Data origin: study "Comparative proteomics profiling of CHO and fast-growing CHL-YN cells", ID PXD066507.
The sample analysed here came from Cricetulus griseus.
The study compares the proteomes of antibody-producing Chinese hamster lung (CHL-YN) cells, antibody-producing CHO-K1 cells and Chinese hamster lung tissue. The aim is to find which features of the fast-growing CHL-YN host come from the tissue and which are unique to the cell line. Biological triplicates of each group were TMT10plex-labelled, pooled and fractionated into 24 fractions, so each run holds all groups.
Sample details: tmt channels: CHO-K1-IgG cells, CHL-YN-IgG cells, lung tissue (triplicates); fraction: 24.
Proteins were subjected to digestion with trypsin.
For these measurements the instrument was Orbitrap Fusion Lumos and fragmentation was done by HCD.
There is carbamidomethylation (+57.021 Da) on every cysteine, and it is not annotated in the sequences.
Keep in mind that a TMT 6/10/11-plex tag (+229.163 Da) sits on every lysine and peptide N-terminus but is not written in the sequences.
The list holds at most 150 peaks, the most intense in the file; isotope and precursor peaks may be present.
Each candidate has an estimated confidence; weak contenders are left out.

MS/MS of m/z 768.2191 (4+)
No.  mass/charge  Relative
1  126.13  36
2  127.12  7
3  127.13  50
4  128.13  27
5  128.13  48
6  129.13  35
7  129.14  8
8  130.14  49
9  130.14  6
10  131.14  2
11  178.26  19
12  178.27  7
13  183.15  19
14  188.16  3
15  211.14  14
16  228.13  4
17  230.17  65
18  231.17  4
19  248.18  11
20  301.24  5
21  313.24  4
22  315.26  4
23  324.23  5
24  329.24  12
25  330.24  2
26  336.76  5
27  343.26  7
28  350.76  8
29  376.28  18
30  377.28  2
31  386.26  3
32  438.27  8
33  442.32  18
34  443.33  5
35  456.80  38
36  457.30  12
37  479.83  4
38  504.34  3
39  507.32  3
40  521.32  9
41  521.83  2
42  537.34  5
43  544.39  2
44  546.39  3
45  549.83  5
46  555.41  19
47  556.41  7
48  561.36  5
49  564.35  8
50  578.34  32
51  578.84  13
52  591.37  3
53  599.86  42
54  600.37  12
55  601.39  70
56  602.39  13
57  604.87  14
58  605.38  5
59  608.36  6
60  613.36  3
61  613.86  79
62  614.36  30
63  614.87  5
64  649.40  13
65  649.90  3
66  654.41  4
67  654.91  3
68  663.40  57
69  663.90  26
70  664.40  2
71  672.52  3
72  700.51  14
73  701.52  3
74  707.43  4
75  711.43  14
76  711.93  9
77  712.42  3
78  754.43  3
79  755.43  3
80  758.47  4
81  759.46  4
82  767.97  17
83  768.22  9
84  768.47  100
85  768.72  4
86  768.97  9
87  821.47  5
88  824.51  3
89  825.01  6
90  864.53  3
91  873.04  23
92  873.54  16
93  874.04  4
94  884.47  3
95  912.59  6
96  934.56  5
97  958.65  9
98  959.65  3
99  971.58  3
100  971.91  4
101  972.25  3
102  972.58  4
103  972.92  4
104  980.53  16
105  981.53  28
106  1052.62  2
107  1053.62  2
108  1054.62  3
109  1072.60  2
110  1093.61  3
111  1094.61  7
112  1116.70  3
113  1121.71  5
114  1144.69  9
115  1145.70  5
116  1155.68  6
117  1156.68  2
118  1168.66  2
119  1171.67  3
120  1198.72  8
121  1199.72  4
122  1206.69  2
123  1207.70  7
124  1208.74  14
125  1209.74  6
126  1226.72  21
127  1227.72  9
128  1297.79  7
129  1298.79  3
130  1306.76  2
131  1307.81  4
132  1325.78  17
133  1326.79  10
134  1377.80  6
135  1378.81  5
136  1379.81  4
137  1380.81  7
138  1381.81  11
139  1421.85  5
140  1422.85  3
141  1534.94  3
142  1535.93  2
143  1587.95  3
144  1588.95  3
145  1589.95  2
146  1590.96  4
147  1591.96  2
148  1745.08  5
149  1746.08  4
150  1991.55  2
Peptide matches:
- LKPDEGGAVPILNVSYKPQK [secure]
Precursor mass error: +2.1 ppm
Matched intensity: 68%
Cleavages seen: 18 of 19
Source protein: ATP-binding cassette sub-family E member 1 (H671_3g9711, A0A061I9K1)
Location: 451-470
Protein's organism: Cricetulus griseus
Neutral mass: 3068.847 Da
Stretches of unproven order: P3-D4
Marked peaks: [(613.86, "b8^2"), (601.39, "y3"), (230.17, "whole tag"), (663.40, "b9^2"), (127.13, "reporter"), (130.14, "reporter"), (128.13, "reporter"), (456.80, "b4^2"), (126.13, "reporter"), (129.13, "reporter"), (578.34, "b7^2"), (614.36, "b8^2 isotope"), (128.13, "reporter"), (663.90, "b9^2 isotope"), (873.04, "y11^2"), (1226.72, "b8"), (183.15, "PI-CO internal"), (376.28, "y1"), (1325.78, "b9"), (873.54, "y11^2 isotope"), (1208.74, "y6"), (700.51, "b2"), (711.43, "y8^2"), (604.87, "y6^2"), (211.14, "PI internal"), (578.84, "b7^2 isotope"), (602.39, "y3 isotope"), (457.30, "b4^2 isotope"), (1326.79, "b9 isotope"), (521.32, "b5^2"), (1227.72, "b8 isotope"), (768.22, "prec^4"), (711.93, "y8^2 isotope"), (958.65, "y4"), (1198.72, "a8"), (438.27, "PILN internal"), (129.14, "reporter"), (350.76, "b2^2"), (1297.79, "a9"), (127.12, "reporter"), (343.26, "b1"), (608.36, "SYK internal"), (130.14, "reporter"), (1209.74, "y6 isotope"), (1155.68, "b7"), (912.59, "b4"), (825.01, "b12^2"), (324.23, "PIL internal"), (1421.85, "y8"), (549.83, "b6^2"), (561.36, "y5^2"), (1121.71, "y5"), (614.87, "b8^2 2nd isotope"), (1745.08, "y11"), (605.38, "y6^2 isotope"), (537.34, "PILNV internal"), (315.26, "a1"), (228.13, "LN internal"), (231.17, "whole tag isotope"), (759.46, "b11-H2O^2"), (1199.72, "a8 isotope"), (654.41, "y7^2"), (874.04, "y11^2 2nd isotope"), (707.43, "VSYK internal"), (479.83, "y4^2"), (1307.81, "y7"), (1746.08, "y11 isotope"), (824.51, "y10^2"), (959.65, "y4 isotope"), (864.53, "y11-NH3^2"), (504.34, "y2"), (701.52, "b2 isotope"), (1298.79, "a9 isotope"), (654.91, "y7^2 isotope"), (712.42, "y8^2 2nd isotope"), (1534.94, "y9"), (672.52, "a2"), (1422.85, "y8 isotope"), (377.28, "y1 isotope"), (1535.93, "y9 isotope"), (664.40, "b9^2 2nd isotope"), (1156.68, "b7 isotope"), (131.14, "reporter"), (521.83, "b5^2 isotope")]